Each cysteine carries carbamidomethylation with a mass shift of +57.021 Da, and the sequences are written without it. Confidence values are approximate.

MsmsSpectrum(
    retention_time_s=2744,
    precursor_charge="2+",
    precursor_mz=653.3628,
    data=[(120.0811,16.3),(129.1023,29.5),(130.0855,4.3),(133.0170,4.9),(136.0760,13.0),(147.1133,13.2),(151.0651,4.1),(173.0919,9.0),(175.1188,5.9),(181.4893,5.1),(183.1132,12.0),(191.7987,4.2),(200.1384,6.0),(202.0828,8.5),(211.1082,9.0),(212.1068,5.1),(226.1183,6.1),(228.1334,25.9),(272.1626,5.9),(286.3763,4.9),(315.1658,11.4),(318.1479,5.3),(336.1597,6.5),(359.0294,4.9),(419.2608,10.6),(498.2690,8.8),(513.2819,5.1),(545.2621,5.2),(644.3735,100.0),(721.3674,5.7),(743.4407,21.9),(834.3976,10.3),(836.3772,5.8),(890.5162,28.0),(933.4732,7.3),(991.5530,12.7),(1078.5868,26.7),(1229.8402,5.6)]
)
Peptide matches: {"LNSTFVPQSGKK": "high, 99%"}
Chemical formula: C58H96N16O18
Calculated mass: 1304.7089 Da
Bond coverage: 7 of 11
Precursor neutral mass: 1304.711 Da
Termini: one end was not made by the enzyme
Order not fixed by the main ion series: L1-N2, P7-Q8, S9-K11
Fragment assignments: 120.0811 -> imm F | 129.1023 -> y1-H2O+ | 130.0855 -> y1-NH3+ | 147.1133 -> y1+ | 200.1384 -> a2+ | 202.0828 -> int. NS | 211.1082 -> b2-NH3+ | 226.1183 -> int. PQ | 228.1334 -> b2+ | 315.1658 -> b3+ | 419.2608 -> y4+ | 498.2690 -> int. PQSGK | 545.2621 -> b5-H2O+ | 644.3735 -> y6+ | 743.4407 -> y7+ | 890.5162 -> y8+ | 991.5530 -> y9+ | 1078.5868 -> y10+

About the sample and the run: Enzymatic digestion was performed using trypsin. Instrument used: Q Exactive HF.